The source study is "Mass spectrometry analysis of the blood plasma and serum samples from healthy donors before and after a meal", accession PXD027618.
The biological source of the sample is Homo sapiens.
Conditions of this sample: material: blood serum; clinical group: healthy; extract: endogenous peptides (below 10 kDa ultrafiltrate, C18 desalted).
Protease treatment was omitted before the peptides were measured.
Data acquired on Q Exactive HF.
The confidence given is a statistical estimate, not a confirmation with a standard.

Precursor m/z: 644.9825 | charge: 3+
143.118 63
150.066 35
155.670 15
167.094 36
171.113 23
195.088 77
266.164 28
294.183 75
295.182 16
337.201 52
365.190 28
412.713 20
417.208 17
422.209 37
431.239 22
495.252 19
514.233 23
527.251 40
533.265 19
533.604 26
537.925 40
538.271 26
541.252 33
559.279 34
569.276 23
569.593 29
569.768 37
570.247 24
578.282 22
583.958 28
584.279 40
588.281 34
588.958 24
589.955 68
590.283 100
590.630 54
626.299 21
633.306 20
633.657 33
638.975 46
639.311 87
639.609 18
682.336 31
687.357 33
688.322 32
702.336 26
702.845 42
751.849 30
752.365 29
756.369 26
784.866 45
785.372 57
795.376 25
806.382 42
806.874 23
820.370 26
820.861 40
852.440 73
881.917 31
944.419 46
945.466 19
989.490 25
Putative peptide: GLGHGHEQQHGLGHGHKF - confident
Elemental formula: C84H121N31O23
Theoretical neutral mass: 1931.9252 Da
Matched intensity: 48%
Bonds covered: 11 of 17
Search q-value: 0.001
From protein: Kininogen-1 (KNG1, P01042)
Organism: Homo sapiens
Order not fixed by the main ion series: G1-L2, G3-H4, G13-G15, K17-F18
Peak assignments:
143.118 63 a2
150.066 35 unassigned
155.670 15 unassigned
167.094 36 unassigned
171.113 23 b2
195.088 77 GH internal
266.164 28 unassigned
294.183 75 y2
295.182 16 unassigned
337.201 52 unassigned
365.190 28 b4
412.713 20 unassigned
417.208 17 unassigned
422.209 37 b5
431.239 22 y3
495.252 19 y9²⁺
514.233 23 unassigned
527.251 40 unassigned
533.265 19 unassigned
533.604 26 unassigned
537.925 40 unassigned
538.271 26 unassigned
541.252 33 b10²⁺
559.279 34 b6
569.276 23 unassigned
569.593 29 unassigned
569.768 37 b11²⁺
570.247 24 unassigned
578.282 22 unassigned
583.958 28 unassigned
584.279 40 unassigned
588.281 34 y16³⁺
588.958 24 unassigned
589.955 68 unassigned
590.283 100 unassigned
590.630 54 unassigned
626.299 21 b12²⁺
633.306 20 unassigned
633.657 33 unassigned
638.975 46 parent-H2O³⁺
639.311 87 parent-NH3³⁺
639.609 18 unassigned
682.336 31 y6
687.357 33 unassigned
688.322 32 b7
702.336 26 unassigned
702.845 42 unassigned
751.849 30 b15²⁺
752.365 29 unassigned
756.369 26 y13²⁺
784.866 45 y14²⁺
785.372 57 y14²⁺ M+1
795.376 25 unassigned
806.382 42 unassigned
806.874 23 unassigned
820.370 26 b16²⁺
820.861 40 unassigned
852.440 73 y8
881.917 31 y16²⁺
944.419 46 b9
945.466 19 unassigned
989.490 25 y9